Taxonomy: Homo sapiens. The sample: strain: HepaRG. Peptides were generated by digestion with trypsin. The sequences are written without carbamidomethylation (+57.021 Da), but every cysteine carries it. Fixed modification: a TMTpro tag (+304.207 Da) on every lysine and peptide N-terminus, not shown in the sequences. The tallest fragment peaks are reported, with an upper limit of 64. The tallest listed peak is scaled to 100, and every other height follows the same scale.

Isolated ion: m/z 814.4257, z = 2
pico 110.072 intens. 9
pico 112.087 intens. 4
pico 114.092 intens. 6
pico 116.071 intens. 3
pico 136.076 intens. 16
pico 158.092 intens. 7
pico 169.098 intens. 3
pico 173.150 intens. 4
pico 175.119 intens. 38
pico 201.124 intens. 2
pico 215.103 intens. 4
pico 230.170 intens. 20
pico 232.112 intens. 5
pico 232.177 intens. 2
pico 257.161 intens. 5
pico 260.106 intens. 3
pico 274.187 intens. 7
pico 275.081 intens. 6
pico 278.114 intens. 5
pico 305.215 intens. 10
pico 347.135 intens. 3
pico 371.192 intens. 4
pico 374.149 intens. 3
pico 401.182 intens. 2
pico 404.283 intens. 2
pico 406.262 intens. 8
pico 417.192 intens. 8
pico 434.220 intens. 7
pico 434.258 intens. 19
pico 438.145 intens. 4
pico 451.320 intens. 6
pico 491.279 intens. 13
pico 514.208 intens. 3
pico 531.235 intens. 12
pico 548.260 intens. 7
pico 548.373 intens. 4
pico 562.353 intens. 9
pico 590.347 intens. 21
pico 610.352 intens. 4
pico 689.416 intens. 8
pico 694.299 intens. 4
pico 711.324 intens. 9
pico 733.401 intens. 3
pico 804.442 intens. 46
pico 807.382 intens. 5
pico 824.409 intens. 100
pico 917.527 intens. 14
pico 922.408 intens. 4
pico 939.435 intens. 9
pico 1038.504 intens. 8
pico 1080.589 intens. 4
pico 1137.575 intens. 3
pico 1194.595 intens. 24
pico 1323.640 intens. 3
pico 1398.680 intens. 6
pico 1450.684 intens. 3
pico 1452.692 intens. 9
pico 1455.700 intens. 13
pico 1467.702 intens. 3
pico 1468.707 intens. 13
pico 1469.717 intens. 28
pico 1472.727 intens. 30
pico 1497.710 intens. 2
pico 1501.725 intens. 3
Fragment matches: 175.12 y_1, 274.19 y_2, 434.22 y_3, 548.26 y_4, 711.32 y_5, 824.41 y_6, 939.44 y_7, 1038.50 y_8, 1137.58 y_9, 1194.60 y_10, 434.26 b_1, 491.28 b_2, 590.35 b_3, 689.42 b_4, 804.44 b_5, 917.53 b_6, 1080.59 b_7, 158.09 y_1-NH3, 257.16 y_2-NH3, 417.19 y_3-NH3, 531.24 y_4-NH3, 694.30 y_5-NH3, 807.38 y_6-NH3, 922.41 y_7-NH3, 406.26 a_1, 562.35 a_3, 215.10 int(VD), 232.11 int(CV-CO), 260.11 int(CV), 275.08 int(NC), 278.11 int(YN), 371.19 int(GVVD), 374.15 int(NCV), 438.15 int(YNC), 112.09 Imm-R-NH3, 136.08 Imm-Y, 305.22 intact tag
Suggested sequence: EGVVDIYNCVR (99%)
Mods: only the fixed ones | Elemental formula: C64[13C]7H115N17[15N]2O22S | Precursor error: +0.5 ppm | Backbone bonds with an ion: 10 of 10 | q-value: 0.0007 | Protein: Receptor-type tyrosine-protein phosphatase mu (PTPRM, P28827) | Protein's organism: Homo sapiens | Observed mass: 1626.837 Da | Order taken from the database: none